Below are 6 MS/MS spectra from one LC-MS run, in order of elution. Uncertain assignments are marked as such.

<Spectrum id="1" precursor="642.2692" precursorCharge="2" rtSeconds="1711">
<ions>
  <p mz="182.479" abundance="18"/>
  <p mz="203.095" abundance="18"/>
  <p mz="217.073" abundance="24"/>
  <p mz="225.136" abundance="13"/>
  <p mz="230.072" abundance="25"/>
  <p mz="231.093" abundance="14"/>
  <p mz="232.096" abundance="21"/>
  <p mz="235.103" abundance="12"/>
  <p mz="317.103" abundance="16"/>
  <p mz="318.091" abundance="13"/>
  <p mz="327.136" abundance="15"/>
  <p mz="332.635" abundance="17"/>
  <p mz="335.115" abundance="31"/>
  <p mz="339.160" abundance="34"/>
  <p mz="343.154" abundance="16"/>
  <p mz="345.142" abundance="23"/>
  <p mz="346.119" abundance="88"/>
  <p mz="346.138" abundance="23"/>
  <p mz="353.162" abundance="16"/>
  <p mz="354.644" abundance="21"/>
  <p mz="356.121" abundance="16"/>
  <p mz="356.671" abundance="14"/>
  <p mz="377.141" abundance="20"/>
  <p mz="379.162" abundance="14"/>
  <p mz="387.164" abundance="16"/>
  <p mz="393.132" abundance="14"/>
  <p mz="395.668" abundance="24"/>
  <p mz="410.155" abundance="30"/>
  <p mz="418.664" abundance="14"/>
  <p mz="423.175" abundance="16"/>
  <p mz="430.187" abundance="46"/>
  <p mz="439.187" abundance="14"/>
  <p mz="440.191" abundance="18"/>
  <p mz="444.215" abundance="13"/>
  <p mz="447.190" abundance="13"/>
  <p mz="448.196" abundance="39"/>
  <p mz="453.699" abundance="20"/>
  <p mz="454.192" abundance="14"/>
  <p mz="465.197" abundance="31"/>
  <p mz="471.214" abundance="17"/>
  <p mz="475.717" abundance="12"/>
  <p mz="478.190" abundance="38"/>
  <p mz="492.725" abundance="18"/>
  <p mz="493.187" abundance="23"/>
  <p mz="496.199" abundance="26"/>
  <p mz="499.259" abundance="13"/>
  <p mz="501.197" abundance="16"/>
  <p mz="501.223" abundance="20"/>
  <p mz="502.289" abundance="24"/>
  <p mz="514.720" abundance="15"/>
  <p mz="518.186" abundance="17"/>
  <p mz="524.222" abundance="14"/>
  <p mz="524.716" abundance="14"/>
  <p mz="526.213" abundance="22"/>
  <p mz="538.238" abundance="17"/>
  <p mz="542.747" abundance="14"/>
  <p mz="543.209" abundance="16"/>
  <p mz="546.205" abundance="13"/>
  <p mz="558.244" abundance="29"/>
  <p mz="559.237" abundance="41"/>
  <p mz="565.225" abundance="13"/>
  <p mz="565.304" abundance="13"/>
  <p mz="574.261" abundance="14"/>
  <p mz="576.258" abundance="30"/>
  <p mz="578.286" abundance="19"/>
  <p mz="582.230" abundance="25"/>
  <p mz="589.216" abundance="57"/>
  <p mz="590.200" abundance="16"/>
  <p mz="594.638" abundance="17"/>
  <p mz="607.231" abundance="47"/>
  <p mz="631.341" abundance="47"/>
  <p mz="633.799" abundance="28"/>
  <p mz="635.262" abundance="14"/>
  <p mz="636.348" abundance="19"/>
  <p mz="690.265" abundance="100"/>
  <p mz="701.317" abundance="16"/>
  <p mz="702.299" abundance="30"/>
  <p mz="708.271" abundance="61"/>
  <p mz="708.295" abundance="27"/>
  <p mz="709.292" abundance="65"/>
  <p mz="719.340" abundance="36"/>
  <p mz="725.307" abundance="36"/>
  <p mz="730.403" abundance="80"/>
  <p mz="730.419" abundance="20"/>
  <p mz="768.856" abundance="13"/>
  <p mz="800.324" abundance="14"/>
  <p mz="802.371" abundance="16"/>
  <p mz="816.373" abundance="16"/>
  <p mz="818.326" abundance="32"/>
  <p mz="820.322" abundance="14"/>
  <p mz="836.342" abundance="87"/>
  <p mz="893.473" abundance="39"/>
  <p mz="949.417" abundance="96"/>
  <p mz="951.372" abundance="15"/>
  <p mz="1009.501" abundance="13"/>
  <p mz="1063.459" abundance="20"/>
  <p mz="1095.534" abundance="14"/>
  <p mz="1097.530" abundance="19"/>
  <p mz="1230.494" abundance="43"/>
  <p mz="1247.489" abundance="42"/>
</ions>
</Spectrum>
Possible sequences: {"TEDFNTQLNDS": "99%"}
Intensity explained: 37%
Cleavages seen: 8 of 10
Measured neutral mass: 1282.524 Da
Fragment annotation:
* 231.09 = b2
* 317.10 = y3-H2O
* 318.09 = y3-NH3
* 335.12 = y3
* 346.12 = b3
* 377.14 = int. DFN
* 430.19 = y4-H2O
* 448.20 = y4
* 471.21 = int. QLND
* 478.19 = int. DFNT
* 493.19 = b4
* 558.24 = y5-H2O
* 559.24 = y5-NH3
* 576.26 = y5
* 589.22 = b5-H2O
* 590.20 = b5-NH3
* 607.23 = b5
* 690.27 = b6-H2O
* 708.27 = b6
* 818.33 = b7-H2O
* 836.34 = b7
* 949.42 = b8
* 1063.46 = b9

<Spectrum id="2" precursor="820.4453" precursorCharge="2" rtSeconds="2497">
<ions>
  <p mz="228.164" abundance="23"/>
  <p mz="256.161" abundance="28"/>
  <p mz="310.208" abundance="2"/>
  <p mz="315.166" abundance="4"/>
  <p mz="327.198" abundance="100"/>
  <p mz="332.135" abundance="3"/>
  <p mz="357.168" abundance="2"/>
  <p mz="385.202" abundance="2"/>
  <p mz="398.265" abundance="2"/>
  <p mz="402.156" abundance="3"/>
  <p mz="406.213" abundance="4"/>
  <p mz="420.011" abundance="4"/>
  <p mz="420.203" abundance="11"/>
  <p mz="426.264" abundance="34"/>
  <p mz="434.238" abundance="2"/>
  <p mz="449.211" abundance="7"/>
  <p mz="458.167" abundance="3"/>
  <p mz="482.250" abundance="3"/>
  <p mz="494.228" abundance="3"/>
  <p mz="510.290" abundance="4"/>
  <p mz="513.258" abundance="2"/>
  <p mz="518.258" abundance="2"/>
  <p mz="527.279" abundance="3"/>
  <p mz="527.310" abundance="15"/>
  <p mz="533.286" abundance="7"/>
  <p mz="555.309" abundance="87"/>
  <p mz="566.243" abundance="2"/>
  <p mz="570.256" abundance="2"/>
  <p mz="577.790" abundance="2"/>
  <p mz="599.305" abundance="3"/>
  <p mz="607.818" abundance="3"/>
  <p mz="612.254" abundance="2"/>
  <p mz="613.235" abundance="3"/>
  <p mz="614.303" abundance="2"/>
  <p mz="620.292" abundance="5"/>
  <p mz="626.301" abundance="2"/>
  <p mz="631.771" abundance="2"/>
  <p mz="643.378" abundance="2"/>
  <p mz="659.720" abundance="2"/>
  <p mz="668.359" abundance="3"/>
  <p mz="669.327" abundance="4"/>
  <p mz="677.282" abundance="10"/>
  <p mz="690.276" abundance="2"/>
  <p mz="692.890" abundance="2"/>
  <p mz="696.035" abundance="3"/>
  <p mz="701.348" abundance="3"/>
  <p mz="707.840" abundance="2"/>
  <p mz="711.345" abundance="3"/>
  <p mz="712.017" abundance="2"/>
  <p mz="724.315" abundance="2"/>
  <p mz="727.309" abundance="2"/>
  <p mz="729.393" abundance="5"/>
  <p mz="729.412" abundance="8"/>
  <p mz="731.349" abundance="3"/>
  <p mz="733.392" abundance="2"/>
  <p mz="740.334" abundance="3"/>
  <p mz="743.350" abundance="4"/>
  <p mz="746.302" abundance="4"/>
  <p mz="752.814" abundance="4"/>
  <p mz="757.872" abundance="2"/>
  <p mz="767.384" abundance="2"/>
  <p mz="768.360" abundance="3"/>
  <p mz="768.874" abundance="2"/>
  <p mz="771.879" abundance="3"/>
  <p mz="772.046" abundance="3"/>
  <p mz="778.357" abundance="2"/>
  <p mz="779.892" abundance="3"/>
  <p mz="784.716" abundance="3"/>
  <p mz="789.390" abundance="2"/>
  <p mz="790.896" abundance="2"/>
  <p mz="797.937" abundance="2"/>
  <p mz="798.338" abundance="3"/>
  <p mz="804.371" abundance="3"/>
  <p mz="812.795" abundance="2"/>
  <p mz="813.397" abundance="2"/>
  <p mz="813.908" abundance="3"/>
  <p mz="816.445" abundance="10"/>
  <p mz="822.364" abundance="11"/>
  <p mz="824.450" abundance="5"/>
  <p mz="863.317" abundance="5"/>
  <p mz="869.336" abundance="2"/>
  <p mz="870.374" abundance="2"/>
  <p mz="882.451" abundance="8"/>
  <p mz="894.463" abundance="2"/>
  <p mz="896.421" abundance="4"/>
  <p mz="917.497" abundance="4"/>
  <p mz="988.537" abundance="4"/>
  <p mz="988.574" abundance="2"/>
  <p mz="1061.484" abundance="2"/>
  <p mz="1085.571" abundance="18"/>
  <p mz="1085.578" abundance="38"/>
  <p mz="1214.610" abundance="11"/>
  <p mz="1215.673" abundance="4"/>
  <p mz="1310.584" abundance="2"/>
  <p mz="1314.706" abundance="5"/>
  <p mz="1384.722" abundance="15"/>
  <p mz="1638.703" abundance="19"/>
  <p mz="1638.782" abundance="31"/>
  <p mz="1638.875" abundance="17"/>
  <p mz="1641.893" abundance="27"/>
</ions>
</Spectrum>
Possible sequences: {"[Carbamyl]-IVAVEPATSPVLSEGK": "90%"}
Intensity explained: 50%
Cleavages seen: 10 of 15
Measured neutral mass: 1638.876 Da
Fragment annotation:
* 256.16 = b2
* 310.21 = int. PVL
* 315.17 = y3-H2O
* 327.20 = b3
* 420.20 = y4
* 426.26 = b4
* 533.29 = y5
* 555.31 = b5
* 599.31 = y12-NH3++
* 607.82 = y12++
* 729.41 = y7
* 733.39 = y15-H2O++
* 816.45 = y8
* 824.45 = b8
* 917.50 = y9
* 988.54 = y10
* 1085.58 = y11
* 1214.61 = y12
* 1384.72 = y14

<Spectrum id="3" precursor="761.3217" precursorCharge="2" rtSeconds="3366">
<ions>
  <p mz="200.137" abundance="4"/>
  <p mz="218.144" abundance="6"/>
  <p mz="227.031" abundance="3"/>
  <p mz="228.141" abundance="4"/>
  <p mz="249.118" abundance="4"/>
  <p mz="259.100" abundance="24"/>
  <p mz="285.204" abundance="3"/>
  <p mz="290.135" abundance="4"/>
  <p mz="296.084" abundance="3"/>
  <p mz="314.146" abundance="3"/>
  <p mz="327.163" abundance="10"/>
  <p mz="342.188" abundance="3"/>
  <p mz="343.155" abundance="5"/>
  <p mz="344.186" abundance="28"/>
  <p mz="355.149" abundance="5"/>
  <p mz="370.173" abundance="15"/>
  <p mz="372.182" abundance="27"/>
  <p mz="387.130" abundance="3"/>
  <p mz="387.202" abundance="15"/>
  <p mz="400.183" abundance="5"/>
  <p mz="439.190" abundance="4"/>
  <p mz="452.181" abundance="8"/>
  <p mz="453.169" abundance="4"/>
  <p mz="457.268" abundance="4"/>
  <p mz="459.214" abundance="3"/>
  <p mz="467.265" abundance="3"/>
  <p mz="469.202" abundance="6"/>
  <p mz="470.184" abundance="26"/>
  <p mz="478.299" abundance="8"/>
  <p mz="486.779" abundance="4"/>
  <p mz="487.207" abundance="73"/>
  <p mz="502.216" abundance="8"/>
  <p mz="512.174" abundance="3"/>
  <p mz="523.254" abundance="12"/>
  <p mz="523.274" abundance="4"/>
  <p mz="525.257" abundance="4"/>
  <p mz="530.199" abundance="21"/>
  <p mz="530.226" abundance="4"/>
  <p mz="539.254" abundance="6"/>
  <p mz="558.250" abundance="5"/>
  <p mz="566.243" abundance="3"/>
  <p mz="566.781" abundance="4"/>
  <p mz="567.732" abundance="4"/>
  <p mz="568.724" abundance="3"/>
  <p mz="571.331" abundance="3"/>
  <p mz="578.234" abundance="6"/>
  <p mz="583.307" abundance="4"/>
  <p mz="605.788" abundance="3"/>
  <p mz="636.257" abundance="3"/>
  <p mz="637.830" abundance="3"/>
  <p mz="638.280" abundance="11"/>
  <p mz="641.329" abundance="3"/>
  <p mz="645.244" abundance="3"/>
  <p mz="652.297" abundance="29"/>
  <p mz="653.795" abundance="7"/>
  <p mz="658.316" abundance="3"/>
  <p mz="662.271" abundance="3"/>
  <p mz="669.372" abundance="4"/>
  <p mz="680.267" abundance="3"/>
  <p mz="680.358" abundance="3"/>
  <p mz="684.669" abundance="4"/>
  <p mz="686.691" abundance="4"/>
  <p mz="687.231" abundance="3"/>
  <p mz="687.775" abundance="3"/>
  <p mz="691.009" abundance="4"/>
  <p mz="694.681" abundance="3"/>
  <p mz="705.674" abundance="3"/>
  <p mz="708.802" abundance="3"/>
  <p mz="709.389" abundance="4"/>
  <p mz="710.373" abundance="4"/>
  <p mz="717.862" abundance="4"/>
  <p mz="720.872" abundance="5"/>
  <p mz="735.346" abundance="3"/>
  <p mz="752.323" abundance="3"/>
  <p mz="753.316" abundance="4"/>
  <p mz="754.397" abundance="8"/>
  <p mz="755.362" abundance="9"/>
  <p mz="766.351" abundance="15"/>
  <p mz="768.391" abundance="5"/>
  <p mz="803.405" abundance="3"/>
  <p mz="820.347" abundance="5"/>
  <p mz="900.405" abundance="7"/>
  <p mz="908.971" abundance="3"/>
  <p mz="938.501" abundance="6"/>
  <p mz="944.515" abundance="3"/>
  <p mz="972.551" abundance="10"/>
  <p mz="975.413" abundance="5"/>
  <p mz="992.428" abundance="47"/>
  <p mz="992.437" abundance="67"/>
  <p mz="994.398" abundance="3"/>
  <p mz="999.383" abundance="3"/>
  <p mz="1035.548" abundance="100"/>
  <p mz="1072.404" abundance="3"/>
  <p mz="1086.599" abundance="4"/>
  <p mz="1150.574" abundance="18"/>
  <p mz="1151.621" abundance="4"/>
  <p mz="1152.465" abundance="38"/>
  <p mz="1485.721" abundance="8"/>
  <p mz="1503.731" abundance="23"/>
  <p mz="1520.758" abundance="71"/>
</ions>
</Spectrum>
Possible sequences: {"C[Pyro-carbamidomethyl]LLC[Carbamidomethyl]PENEGYAGR": "40%"}
Measured neutral mass: 1520.629 Da
Fragment annotation:
* 342.19 = a3
* 370.17 = b3
* 439.19 = y8-H2O++
* 523.25 = y5
* 530.20 = b4
* 567.73 = y10-H2O++
* 652.30 = y6
* 752.32 = p-H2O++
* 766.35 = y7
* 975.41 = y9-NH3
* 992.44 = y9
* 999.38 = b8
* 1152.47 = y10

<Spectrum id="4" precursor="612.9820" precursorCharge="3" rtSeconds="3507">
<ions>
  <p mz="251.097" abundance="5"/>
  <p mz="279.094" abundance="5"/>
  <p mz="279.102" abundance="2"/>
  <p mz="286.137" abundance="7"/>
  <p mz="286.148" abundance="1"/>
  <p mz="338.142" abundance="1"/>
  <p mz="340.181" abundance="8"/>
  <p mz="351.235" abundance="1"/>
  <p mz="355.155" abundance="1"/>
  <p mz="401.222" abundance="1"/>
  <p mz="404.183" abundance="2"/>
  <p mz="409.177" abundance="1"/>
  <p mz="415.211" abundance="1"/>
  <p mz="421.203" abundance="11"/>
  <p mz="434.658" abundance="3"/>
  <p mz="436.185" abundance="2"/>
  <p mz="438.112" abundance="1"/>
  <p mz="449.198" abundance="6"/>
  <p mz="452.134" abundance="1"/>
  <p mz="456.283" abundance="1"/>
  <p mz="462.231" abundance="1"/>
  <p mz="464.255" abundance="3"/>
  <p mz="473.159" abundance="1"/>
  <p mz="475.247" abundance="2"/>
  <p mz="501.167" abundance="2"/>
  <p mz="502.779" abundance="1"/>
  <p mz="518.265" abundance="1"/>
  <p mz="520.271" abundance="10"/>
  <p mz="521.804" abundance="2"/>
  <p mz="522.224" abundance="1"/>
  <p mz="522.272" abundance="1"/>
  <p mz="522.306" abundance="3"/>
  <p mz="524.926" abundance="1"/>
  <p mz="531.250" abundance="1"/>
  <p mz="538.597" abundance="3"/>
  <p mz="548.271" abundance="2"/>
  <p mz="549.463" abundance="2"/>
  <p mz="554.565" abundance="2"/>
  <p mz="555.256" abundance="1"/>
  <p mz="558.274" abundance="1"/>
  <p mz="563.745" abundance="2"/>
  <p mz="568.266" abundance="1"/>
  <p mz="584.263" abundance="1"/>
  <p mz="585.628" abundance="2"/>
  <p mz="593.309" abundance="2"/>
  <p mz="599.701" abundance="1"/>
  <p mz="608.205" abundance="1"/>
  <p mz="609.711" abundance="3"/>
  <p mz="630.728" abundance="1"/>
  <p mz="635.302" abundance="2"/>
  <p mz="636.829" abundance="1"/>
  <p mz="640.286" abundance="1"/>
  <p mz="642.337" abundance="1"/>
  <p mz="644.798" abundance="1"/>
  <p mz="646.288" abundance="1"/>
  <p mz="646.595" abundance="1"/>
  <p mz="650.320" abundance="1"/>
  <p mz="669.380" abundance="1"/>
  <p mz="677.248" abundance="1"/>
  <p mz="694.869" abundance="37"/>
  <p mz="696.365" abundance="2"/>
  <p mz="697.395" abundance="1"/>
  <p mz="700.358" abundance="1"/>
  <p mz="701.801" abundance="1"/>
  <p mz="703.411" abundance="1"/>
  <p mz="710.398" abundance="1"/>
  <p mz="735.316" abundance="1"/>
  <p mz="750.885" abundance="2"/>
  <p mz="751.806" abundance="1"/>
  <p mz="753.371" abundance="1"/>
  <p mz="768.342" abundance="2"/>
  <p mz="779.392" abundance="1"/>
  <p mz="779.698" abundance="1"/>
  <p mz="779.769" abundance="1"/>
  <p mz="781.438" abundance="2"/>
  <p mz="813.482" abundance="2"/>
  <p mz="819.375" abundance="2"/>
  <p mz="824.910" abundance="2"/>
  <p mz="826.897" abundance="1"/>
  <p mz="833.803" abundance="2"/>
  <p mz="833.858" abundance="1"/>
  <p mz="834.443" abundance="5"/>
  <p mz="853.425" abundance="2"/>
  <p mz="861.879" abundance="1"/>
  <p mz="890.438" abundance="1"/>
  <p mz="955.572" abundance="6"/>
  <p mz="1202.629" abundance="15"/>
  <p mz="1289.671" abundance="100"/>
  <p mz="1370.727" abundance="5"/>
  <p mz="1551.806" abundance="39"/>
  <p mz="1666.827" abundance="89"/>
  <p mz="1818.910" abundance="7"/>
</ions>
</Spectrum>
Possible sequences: {"GLDYVSC[Carbamidomethyl]SPFRVPIAR": "90%"}
Intensity explained: 74%
Cleavages seen: 9 of 15
Measured neutral mass: 1835.924 Da
Fragment annotation:
* 279.09 = int. DY
* 286.14 = b3
* 401.22 = int. PFR
* 421.20 = a4
* 449.20 = b4
* 456.28 = y4
* 520.27 = a5
* 521.80 = y9++
* 548.27 = b5
* 593.31 = y10-NH3++
* 635.30 = b6
* 636.83 = y11-NH3++
* 694.87 = y12++
* 824.91 = y14-H2O++
* 890.44 = y15++
* 955.57 = y8
* 1202.63 = y10
* 1289.67 = y11
* 1370.73 = y12-H2O
* 1551.81 = y13
* 1666.83 = y14

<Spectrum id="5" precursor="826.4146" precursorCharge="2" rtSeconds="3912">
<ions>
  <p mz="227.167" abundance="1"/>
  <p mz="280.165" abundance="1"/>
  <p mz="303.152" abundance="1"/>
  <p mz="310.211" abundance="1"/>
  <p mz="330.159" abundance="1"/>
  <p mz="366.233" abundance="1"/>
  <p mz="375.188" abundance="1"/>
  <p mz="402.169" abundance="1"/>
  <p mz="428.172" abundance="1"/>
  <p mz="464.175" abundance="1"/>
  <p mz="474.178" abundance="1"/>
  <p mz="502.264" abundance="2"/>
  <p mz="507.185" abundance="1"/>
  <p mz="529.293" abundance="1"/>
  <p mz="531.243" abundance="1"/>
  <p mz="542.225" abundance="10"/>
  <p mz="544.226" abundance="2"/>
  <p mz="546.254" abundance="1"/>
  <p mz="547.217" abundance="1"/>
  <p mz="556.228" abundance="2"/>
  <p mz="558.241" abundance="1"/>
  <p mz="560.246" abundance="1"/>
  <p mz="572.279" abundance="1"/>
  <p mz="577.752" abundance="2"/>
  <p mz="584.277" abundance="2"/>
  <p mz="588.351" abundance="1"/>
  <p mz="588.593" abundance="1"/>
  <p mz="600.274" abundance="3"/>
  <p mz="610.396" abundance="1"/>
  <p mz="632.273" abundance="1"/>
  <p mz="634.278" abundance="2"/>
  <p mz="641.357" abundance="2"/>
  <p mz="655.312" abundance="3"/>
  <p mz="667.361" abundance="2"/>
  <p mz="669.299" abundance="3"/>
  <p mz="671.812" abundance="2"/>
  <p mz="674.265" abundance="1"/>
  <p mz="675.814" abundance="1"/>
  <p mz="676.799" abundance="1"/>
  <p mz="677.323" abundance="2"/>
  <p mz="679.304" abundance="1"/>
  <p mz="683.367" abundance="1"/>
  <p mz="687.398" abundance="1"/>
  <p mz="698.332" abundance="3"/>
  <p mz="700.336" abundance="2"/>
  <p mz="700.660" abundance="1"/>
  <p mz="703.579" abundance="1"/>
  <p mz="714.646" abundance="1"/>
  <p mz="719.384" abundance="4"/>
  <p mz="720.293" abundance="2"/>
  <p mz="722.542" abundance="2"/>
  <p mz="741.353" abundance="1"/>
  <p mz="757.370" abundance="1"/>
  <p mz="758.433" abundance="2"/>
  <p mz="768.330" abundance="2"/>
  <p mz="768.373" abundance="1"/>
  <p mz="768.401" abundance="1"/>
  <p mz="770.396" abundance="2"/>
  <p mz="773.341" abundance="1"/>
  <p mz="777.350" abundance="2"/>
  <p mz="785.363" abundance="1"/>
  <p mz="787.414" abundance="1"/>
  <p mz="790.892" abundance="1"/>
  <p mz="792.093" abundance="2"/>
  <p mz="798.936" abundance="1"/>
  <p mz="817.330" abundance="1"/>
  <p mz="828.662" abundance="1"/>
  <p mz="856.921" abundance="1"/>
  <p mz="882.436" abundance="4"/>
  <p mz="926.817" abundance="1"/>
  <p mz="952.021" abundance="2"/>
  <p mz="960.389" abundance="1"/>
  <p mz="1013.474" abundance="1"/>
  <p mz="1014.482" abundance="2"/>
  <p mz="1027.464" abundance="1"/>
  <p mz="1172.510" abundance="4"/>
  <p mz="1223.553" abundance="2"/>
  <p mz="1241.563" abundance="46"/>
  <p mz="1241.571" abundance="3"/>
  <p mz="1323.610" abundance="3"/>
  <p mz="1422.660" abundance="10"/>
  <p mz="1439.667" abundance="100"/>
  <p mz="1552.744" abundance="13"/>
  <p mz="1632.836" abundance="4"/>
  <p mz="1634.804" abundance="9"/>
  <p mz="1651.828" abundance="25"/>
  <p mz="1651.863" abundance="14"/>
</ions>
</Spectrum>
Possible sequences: {"VLPTPMMNIINGGSHA": "99%"}
Intensity explained: 48%
Cleavages seen: 9 of 15
Measured neutral mass: 1650.815 Da
Fragment annotation:
* 310.21 = b3
* 474.18 = int. PMMN
* 542.23 = y6
* 558.24 = int. PTPMM
* 655.31 = y7
* 671.81 = y13++
* 768.37 = y15-NH3++
* 768.40 = y8
* 770.40 = b7
* 882.44 = y9
* 1013.47 = y10
* 1223.55 = y12-H2O
* 1241.57 = y12
* 1439.67 = y14
* 1552.74 = y15
* 1651.83 = p

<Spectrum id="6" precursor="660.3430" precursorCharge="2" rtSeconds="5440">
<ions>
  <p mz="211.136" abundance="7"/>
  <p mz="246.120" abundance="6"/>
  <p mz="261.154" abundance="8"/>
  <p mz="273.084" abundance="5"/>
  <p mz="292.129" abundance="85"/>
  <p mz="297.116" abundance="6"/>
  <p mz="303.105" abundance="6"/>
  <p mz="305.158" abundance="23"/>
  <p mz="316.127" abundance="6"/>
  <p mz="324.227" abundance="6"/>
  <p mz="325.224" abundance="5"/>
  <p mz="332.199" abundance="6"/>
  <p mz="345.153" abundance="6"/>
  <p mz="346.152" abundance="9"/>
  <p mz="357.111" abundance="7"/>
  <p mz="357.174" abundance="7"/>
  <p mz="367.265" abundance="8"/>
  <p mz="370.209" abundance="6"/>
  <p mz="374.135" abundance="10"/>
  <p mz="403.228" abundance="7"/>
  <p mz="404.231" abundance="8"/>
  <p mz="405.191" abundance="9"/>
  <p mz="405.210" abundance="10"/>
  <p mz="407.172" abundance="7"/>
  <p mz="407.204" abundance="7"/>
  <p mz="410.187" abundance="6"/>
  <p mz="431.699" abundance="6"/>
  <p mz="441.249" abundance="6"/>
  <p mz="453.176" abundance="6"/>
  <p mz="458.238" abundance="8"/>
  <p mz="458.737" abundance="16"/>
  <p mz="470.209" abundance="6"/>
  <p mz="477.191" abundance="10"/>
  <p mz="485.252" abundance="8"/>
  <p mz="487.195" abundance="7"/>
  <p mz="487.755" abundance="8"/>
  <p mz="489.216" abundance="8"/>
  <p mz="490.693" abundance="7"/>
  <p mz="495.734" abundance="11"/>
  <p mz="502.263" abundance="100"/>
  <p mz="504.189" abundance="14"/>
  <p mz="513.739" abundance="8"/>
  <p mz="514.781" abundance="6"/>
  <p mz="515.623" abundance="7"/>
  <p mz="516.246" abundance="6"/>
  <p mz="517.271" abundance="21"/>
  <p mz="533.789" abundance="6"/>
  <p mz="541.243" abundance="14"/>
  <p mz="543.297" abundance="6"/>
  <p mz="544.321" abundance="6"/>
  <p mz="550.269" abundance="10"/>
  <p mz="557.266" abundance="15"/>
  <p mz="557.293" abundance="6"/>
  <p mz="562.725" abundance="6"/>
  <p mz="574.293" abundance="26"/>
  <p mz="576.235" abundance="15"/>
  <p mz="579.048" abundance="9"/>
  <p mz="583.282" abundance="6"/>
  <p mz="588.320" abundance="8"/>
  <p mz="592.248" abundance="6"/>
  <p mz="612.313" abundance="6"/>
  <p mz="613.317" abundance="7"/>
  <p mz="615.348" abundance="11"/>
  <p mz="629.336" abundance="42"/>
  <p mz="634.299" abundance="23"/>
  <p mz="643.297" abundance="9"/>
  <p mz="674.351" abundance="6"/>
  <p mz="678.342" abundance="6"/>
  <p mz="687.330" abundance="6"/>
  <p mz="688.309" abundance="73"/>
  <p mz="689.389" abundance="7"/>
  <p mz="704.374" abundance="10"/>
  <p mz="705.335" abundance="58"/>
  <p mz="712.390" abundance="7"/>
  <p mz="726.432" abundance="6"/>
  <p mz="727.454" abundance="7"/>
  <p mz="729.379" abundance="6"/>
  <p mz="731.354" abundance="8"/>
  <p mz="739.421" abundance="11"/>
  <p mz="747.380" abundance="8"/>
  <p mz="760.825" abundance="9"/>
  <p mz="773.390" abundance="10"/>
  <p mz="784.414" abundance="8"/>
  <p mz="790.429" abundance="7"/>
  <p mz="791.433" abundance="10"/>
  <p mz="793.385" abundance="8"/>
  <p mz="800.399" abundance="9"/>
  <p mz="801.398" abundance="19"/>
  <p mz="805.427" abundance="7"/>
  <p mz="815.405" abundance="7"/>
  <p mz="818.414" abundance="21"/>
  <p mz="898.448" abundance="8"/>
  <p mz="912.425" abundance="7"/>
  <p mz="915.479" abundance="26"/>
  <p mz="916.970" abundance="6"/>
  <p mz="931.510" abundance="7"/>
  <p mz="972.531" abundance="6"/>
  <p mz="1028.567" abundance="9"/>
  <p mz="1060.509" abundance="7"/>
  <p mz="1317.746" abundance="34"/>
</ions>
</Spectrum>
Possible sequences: {"AIFANGMIPIIC[Carbamidomethyl]": "99%"}
Intensity explained: 42%
Cleavages seen: 8 of 11
Measured neutral mass: 1318.671 Da
Fragment annotation:
* 292.13 = y2
* 324.23 = int. IPI
* 332.20 = b3
* 403.23 = b4
* 405.21 = y3
* 502.26 = y4
* 517.27 = b5
* 557.27 = b6-NH3
* 574.29 = b6
* 615.35 = y5
* 687.33 = b7-H2O
* 688.31 = b7-NH3
* 705.34 = b7
* 800.40 = b8-H2O
* 801.40 = b8-NH3
* 818.41 = b8
* 898.45 = b9-NH3
* 915.48 = b9
* 1028.57 = b10

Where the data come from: Digestion of the proteins employed trypsin.